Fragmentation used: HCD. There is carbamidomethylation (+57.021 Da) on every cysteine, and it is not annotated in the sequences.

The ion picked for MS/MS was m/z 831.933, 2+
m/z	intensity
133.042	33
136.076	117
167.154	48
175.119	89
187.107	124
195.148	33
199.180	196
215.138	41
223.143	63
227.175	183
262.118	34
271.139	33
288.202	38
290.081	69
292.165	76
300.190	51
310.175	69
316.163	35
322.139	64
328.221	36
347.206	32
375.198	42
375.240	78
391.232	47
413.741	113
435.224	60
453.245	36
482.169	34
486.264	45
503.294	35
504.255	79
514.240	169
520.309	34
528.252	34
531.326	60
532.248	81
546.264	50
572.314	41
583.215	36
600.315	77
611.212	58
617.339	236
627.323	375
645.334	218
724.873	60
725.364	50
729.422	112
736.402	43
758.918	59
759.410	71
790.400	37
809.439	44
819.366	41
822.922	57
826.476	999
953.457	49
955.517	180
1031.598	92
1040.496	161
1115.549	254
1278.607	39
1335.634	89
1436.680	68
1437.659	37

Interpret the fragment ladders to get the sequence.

The precursor, m/z 831.933 with charge state 2+, has neutral mass 1661.851 Da.

y ions: C-terminus first, starting mass water plus a proton (19.018):
y1 175.119: +156.101 = R
y2 288.202: +113.083 = L/I
y ion 531.326: +243.124 = maybe D + K, or R + S; order not shown
y ion 729.422: +198.096 = maybe P + T; order not shown
y ion 826.476: +97.054 = P
y ion 955.517: +129.041 = E
y ion 1115.549: +160.032 = C(+57.02)
y ion 1278.607: +163.058 = Y
y ion 1335.634: +57.027 = G
y ion 1436.680: +101.046 = T
The last y ion falls 226.18 short of MH+, which corresponds to possibly L/I + L/I

Here is the b series, read from the N-terminus and starting from a proton (1.007):
b2 227.175: +226.168 = possibly L/I + L/I
b3 328.221: +101.046 = T

The steps fix [226.168]TGYCEP[198.096][243.124]LR, where a mass stands for residues that they leave open. I and L are not distinguished.

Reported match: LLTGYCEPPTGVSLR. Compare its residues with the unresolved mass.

LL weighs 226.168, for the gap of 226.168.
PT weighs 198.100, for the gap of 198.096.
GVS weighs 243.122, for the gap of 243.124.
Total: 1661.845 Da calculated, 1661.851 Da from the precursor.

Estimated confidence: 0.90
Matched peaks:
y8: 826.476
y10: 1115.549
a2: 199.180
b2: 227.175
y9: 955.517
VS internal: 187.107
Y immonium: 136.076
y8 2+: 413.741
y7: 729.422
y1: 175.119
y12: 1335.634
CE internal: 290.081
y13: 1436.680
TGY internal: 322.139
y5: 531.326
LTGY internal: 435.224
p-H2O 2+: 822.922
VSL internal: 300.190
LT internal: 215.138
b7-H2O: 819.366
y11: 1278.607
y2: 288.202
b3: 328.221
TGYC internal: 482.169
C(cam) immonium: 133.042